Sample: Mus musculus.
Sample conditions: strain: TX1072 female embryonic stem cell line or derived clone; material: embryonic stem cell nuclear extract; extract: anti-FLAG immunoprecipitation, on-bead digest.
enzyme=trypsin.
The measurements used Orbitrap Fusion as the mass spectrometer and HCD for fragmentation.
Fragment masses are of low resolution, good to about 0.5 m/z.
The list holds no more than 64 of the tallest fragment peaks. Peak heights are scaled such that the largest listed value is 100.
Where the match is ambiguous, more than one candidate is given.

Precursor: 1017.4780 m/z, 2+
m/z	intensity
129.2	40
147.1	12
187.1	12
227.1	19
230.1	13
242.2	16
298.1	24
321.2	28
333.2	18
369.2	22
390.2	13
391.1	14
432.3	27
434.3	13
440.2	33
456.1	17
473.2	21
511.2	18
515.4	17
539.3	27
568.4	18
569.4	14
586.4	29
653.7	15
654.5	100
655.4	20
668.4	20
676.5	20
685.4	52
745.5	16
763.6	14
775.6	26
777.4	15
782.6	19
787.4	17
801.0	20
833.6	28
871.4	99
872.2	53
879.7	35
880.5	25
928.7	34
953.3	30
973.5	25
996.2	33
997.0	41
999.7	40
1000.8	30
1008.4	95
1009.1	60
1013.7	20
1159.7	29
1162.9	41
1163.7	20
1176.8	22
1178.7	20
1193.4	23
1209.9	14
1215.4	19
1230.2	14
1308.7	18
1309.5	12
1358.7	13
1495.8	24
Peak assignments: 1008.4 = p-H2O++, 129.2 = y(1)-H2O, 440.2 = b(5), 321.2 = y(3), 833.6 = y(16)++, 539.3 = b(6), 1495.8 = y(14), 298.1 = b(3), 369.2 = b(4), 1178.7 = y(11), 801.0 = b(16)++, 676.5 = y(6), 511.2 = a(6), 434.3 = y(4), 1358.7 = b(14), 147.1 = y(1)
Proposed peptides:
- APEAAVSDDGKSDDELLSSK (0.90)
Mods: none
Elemental formula: C83H136N22O37
Calculated monoisotopic mass: 2032.9437 Da
Precursor error: -1.1 ppm
Share of listed intensity explained: 25%
Bond coverage: 9 of 19